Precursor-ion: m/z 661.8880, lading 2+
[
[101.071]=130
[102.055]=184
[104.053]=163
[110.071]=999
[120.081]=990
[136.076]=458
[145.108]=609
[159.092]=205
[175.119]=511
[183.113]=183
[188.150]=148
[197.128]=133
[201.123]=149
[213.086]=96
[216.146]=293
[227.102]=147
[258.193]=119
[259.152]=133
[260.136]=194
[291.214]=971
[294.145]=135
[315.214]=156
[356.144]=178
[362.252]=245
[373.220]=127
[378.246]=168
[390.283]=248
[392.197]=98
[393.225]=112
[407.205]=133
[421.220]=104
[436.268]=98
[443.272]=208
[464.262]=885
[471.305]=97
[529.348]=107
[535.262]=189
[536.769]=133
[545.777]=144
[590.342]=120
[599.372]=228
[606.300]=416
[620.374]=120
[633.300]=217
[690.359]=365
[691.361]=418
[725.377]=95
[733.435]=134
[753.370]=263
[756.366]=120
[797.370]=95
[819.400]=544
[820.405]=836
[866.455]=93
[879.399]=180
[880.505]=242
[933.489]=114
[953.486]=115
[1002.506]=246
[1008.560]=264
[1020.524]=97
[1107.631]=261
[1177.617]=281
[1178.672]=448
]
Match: [+144.1021]-AVQFFVQALR
Probability correct: 99%
PTMs: an iTRAQ 4-plex tag on the N-terminus
Molecular formula: C60[13C]3H99N16[15N]O14
Monoisotopic mass: 1321.7628 Da
Mass error: -1.1 ppm
Intensity explained: 24%
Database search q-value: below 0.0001
Source protein: DnaJ homolog subfamily C member 7 (Dnajc7, Q9QYI3)
Residues: 229-238
Observed mass: 1321.761 Da
Residues whose order the peaks leave open: F5-L9
What each peak is: 101.071 Imm-Q, 120.081 Imm-F, 145.108 tag ion, 175.119 y1+, 188.150 a1+, 216.146 b1+, 315.214 b2+, 443.272 b3+, 590.342 b4+, 733.435 y6+, 880.505 y7+, 1008.560 y8+, 1107.631 y9+

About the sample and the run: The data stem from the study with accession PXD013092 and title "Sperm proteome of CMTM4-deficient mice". The sample analysed here came from Mus musculus. Experimental condition: material: sperm; itraq mix: Cmtm4 knockout and wild type. The protease here was trypsin. Instrument: Q Exactive.